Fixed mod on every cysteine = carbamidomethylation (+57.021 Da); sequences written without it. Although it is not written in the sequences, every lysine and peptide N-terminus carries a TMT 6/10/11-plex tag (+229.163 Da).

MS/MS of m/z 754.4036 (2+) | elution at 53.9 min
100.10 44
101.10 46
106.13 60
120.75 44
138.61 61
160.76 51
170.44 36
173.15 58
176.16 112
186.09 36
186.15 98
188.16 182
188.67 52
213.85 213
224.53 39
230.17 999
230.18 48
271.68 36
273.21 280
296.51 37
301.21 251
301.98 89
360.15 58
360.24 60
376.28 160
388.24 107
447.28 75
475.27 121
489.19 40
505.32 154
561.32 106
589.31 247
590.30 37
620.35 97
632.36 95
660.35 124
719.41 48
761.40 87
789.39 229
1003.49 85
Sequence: ASSNAEVDEK
Chance of being right: 0.99
Mods: only the fixed ones; Elemental formula: C57[13C]8H108N14[15N]2O24; Monoisotopic mass: 1506.7931 Da; Source protein: E1 ubiquitin-activating enzyme (Uba1, Q8T0L3); Taxon: Drosophila melanogaster; Stretches of unproven order: none
Annotation:
100.10 44 ?
101.10 46 ?
106.13 60 ?
120.75 44 ?
138.61 61 ?
160.76 51 ?
170.44 36 ?
173.15 58 ?
176.16 112 ?
186.09 36 internal-NA
186.15 98 ?
188.16 182 ?
188.67 52 ?
213.85 213 ?
224.53 39 ?
230.17 999 tag ion
230.18 48 ?
271.68 36 ?
273.21 280 a1
296.51 37 ?
301.21 251 b1
301.98 89 ?
360.15 58 internal-SSNA
360.24 60 a2
376.28 160 y1
388.24 107 b2
447.28 75 a3
475.27 121 b3
489.19 40 ?
505.32 154 y2
561.32 106 a4
589.31 247 b4
590.30 37 ?
620.35 97 y3
632.36 95 a5
660.35 124 b5
719.41 48 y4
761.40 87 a6
789.39 229 b6
1003.49 85 b8

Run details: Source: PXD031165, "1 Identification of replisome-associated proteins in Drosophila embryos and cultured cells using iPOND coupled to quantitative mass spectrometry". The sample was prepared from Drosophila melanogaster. Protease for the digest: trypsin. Fragmentation type: HCD.